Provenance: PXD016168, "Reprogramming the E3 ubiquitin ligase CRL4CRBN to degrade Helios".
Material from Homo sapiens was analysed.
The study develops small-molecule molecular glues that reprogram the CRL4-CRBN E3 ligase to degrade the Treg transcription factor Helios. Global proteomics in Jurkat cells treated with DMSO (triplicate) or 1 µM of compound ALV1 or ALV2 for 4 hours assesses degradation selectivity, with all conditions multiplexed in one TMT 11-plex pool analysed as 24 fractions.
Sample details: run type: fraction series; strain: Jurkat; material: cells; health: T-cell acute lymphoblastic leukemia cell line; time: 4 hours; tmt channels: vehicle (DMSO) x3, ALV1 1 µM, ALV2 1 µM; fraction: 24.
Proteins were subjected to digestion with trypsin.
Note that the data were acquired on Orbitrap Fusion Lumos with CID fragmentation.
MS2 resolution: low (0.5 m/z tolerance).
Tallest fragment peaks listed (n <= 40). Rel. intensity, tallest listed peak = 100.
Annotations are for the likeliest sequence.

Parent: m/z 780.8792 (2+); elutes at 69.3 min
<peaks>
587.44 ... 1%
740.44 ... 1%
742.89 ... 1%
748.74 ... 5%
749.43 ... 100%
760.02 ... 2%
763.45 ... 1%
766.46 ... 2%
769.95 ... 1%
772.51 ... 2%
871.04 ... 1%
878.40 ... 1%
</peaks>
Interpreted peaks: nothing assigned
Interpretation: [TMT6plex]-SGAGC[Carbamidomethyl]GPFYLM[Oxidation]R (confidence 0.60)
Precursor neutral mass: 1559.744 Da